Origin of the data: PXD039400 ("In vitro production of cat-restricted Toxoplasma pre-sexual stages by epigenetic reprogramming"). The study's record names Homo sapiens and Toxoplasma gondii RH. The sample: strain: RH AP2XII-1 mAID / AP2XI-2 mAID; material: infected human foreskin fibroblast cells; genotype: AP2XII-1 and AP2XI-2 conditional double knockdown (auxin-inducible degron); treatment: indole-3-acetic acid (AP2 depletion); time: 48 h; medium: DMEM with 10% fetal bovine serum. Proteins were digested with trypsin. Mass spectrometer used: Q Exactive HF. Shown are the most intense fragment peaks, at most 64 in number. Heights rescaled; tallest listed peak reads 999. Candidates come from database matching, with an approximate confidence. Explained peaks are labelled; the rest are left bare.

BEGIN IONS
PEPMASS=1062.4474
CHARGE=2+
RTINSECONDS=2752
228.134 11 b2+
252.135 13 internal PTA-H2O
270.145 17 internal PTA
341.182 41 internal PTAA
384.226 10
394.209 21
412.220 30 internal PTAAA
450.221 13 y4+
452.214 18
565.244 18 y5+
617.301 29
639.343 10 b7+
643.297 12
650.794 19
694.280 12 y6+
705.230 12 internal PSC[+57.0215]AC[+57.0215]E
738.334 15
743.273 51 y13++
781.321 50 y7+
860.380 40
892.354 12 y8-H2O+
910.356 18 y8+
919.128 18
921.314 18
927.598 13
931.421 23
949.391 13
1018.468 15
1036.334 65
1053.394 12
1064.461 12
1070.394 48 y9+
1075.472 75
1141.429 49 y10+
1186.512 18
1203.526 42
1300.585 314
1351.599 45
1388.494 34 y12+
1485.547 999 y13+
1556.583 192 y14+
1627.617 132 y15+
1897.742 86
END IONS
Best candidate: VQPTAAAPSC[+57.0215]AC[+57.0215]ESEDSESK - near certain
Elemental formula: C83H134N24O37S2
Calculated monoisotopic mass: 2122.8783 Da
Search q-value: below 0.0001
Neutral mass: 2122.880 Da
Stretches of unproven order: V1-Q2, P3-A5, S9-C10, S17-K20